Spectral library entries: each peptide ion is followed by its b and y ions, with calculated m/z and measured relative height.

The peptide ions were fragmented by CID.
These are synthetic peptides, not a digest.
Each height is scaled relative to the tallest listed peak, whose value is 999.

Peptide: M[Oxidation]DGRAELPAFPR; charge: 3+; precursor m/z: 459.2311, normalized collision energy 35
175.119	22	y1
210.124	4	y3^2
238.600	3	b4^2
263.070	15	b2
272.172	28	y2
274.118	7	b5^2
294.169	999	y5^2
338.640	68	b6^2
350.711	67	y6^2
395.182	516	b7^2
415.232	17	y7^2
419.240	207	y3
443.708	80	b8^2
450.751	36	y8^2
476.192	15	b4
479.227	51	b9^2
490.277	148	y4
547.229	14	b5
552.761	16	b10^2
557.312	56	y10^2
587.330	568	y5
601.287	12	b11^2
614.825	50	y11^2
676.272	110	b6
700.414	20	y6
789.356	353	b7
829.457	1	y7
886.409	1	b8
900.494	1	y8
957.446	3	b9

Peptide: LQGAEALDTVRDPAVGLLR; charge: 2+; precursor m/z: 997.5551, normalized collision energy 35
288.203	1	y2
299.171	1	b3
370.208	1	b4
401.287	3	y3
458.309	11	y4
498.801	1	y9^2
499.251	3	b5
548.335	3	y10^2
557.377	11	y5
570.288	5	b6
598.859	182	y11^2
628.414	6	y6
635.325	1	b12^2
656.373	14	y12^2
683.372	6	b7
683.852	6	b13^2
712.915	6	y13^2
719.370	2	b14^2
725.467	999	y7
748.433	96	y14^2
768.904	2	b15^2
797.415	4	b16^2
798.399	23	b8
812.954	9	y15^2
840.494	29	y8
876.984	48	y17^2
910.499	4	b18^2
996.595	1	y9
998.515	1	b10
1095.663	4	y10
1154.616	26	b11
1196.711	62	y11
1269.643	882	b12
1311.738	5	y12
1366.696	1	b13
1424.822	2	y13
1437.733	7	b14
1495.859	1	y14
1536.802	19	b15
1593.823	5	b16
1624.902	1	y15
1695.939	1	y16
1706.907	8	b17
1752.960	2	y17
1819.991	28	b18

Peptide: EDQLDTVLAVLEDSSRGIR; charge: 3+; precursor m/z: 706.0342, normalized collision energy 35
245.077	3	b2
251.166	1	y4^2
288.203	1	y2
294.682	2	y5^2
338.198	18	y6^2
345.224	3	y3
373.135	10	b3
395.712	5	y7^2
460.233	16	y8^2
486.219	6	b4
501.326	3	y4
516.775	58	y9^2
566.309	66	y10^2
588.358	36	y5
601.828	88	y11^2
658.370	166	y12^2
675.390	15	y6
707.904	1	y13^2
758.428	491	y14^2
790.417	3	y7
801.362	3	b7
815.942	999	y15^2
872.484	435	y16^2
886.439	2	b16^2
914.447	4	b8
919.459	5	y8
936.513	112	y17^2
971.492	2	b18^2
985.484	3	b9
994.026	6	y18^2
1032.543	1	y9
1084.552	1	b10
1131.612	1	y10
1197.636	1	b11
1202.649	1	y11
1326.679	1	b12
1414.801	1	y13
1630.876	1	y15

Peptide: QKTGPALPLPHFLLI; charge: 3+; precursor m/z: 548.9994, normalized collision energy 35
208.119	2	b4^2
245.186	86	y2
257.161	7	b2
292.164	9	b6^2
348.706	486	b7^2
358.208	6	b3
358.270	6	y3
370.229	8	y6^2
397.232	42	b8^2
415.230	20	b4
453.774	104	b9^2
475.297	999	y8^2
502.300	17	b10^2
505.338	215	y4
512.283	65	b5
567.358	19	y10^2
570.830	15	b11^2
583.320	39	b6
615.884	6	y11^2
642.397	14	y5
644.364	16	b12^2
644.395	16	y12^2
694.919	17	y13^2
696.404	374	b7
700.906	311	b13^2
739.450	172	y6
757.448	666	b14^2
758.966	180	y14^2
793.457	2	b8
852.534	27	y7
906.541	6	b9
949.587	424	y8
1062.671	1	y9

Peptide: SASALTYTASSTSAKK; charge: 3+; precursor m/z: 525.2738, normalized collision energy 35
159.076	27	b2
217.142	1	y4^2
246.108	6	b3
311.182	1	y6^2
317.146	4	b4
346.245	4	y3
354.698	2	y7^2
390.217	3	y8^2
430.230	16	b5
440.740	6	y9^2
522.272	1	y10^2
531.277	2	b6
534.325	2	y5
572.796	69	y11^2
621.357	1	y6
629.338	93	y12^2
664.856	50	y13^2
694.341	6	b7
708.372	999	y14^2
708.389	999	y7
714.354	3	b15^2
743.891	7	y15^2
779.426	5	y8
866.425	1	b9
880.473	1	y9
953.457	1	b10

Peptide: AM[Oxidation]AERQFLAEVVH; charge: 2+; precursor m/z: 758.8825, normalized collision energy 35
219.080	7	b2
255.145	118	y2
290.117	4	b3
334.192	1	y6^2
354.214	83	y3
419.159	12	b4
482.239	74	b8^2
483.256	68	y4
517.758	131	b9^2
549.806	28	y9^2
554.293	91	y5
575.261	81	b5
582.279	494	b10^2
614.328	10	y10^2
631.814	260	b11^2
649.846	74	y11^2
667.377	73	y6
681.348	57	b12^2
703.319	27	b6
723.364	26	y12^2
814.446	19	y7
850.388	68	b7
942.504	27	y8
963.472	203	b8
1034.509	144	b9
1098.605	44	y9
1163.551	239	b10
1227.648	5	y10
1262.620	447	b11
1298.685	181	y11
1361.688	999	b12

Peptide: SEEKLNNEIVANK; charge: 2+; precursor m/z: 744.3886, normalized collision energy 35
217.082	32	b2
261.156	125	y2
332.193	300	y3
337.198	3	y6^2
346.124	76	b3
351.177	4	b6^2
394.219	3	y7^2
408.198	4	b7^2
431.261	323	y4
451.241	4	y8^2
472.720	17	b8^2
474.219	76	b4
507.783	1	y9^2
529.262	24	b9^2
544.345	175	y5
571.830	392	y10^2
578.796	26	b10^2
587.304	307	b5
614.314	15	b11^2
636.351	999	y11^2
671.336	32	b12^2
673.388	100	y6
701.346	138	b6
787.431	192	y7
815.389	60	b7
901.474	758	y8
944.432	138	b8
1014.558	803	y9
1057.516	211	b9
1142.653	92	y10
1156.584	358	b10
1227.622	203	b11
1271.695	44	y11
1341.664	88	b12

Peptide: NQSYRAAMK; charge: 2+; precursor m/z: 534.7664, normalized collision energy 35
243.109	376	b2
278.153	171	y2
325.156	30	b5^2
330.141	85	b3
349.190	61	y3
360.675	117	b6^2
370.200	118	y6^2
396.193	100	b7^2
413.716	125	y7^2
420.228	209	y4
461.714	153	b8^2
477.745	441	y8^2
493.204	139	b4
576.329	161	y5
649.305	112	b5
720.342	99	b6
739.392	251	y6
791.379	535	b7
826.424	999	y7
922.420	760	b8
954.483	63	y8

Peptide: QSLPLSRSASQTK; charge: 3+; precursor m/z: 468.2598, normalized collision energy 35
147.113	11	y1
216.098	28	b2
232.129	3	y4^2
248.160	13	y2
311.164	25	y6^2
329.182	31	b3
376.219	6	y3
389.214	75	y7^2
391.730	10	b7^2
426.235	19	b4
432.730	340	y8^2
489.272	302	y9^2
514.280	3	b10^2
534.288	25	y5
537.799	999	y10^2
578.309	3	b11^2
594.341	296	y11^2
621.320	56	y6
626.351	1	b6
628.833	45	b12^2
637.857	69	y12^2
777.421	1	y7
782.452	1	b7
864.453	1	y8

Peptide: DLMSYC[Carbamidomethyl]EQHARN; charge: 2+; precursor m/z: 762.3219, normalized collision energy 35
229.118	45	b2
289.162	41	y2
360.159	121	b3
360.199	121	y3
447.191	47	b4
457.698	38	y7^2
497.258	152	y4
539.230	73	y8^2
582.726	206	b9^2
582.746	206	y9^2
610.254	40	b5
618.245	52	b10^2
625.316	199	y5
648.266	532	y10^2
696.295	999	b11^2
704.808	692	y11^2
754.359	651	y6
770.285	43	b6
899.327	120	b7
914.390	245	y7
1027.386	33	b8
1077.453	176	y8
1164.445	321	b9
1164.485	321	y9
1235.482	80	b10
1295.526	38	y10
1391.583	8	b11
1408.610	1	y11